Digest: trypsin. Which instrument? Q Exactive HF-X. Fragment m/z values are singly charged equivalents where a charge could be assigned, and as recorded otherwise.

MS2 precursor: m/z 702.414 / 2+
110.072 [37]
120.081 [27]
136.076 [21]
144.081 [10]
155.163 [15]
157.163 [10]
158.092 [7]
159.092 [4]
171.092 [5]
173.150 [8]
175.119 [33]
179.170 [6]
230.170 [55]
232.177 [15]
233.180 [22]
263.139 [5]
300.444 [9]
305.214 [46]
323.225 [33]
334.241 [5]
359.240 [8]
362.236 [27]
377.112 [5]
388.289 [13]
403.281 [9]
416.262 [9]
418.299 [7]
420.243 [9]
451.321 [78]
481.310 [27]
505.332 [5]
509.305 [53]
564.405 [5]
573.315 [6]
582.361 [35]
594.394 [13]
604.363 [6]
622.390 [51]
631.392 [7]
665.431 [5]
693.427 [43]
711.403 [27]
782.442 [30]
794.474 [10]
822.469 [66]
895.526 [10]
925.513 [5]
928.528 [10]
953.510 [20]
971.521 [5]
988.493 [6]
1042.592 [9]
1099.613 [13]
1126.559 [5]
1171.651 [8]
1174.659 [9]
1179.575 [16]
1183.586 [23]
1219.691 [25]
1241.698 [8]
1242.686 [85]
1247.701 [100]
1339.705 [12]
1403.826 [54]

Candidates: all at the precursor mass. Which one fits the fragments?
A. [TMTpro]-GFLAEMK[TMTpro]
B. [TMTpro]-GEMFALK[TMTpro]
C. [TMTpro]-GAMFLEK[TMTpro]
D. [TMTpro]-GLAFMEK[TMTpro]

Answer: A
Matches among the b and y ions: 12 for A, 5 for B, 4 for C and 6 for D.

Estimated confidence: secure, 99%
Fragment annotation:
- 120.081: immonium F
- 305.214: cleaved tag
- 334.241: a1
- 362.236: b1
- 451.321: y1
- 481.310: a2
- 509.305: b2
- 582.361: y2
- 594.394: a3
- 622.390: b3
- 665.431: a4
- 693.427: b4
- 711.403: y3
- 782.442: y4
- 794.474: a5
- 822.469: b5
- 895.526: y5
- 925.513: a6
- 953.510: b6
- 1042.592: y6
- 1403.826: parent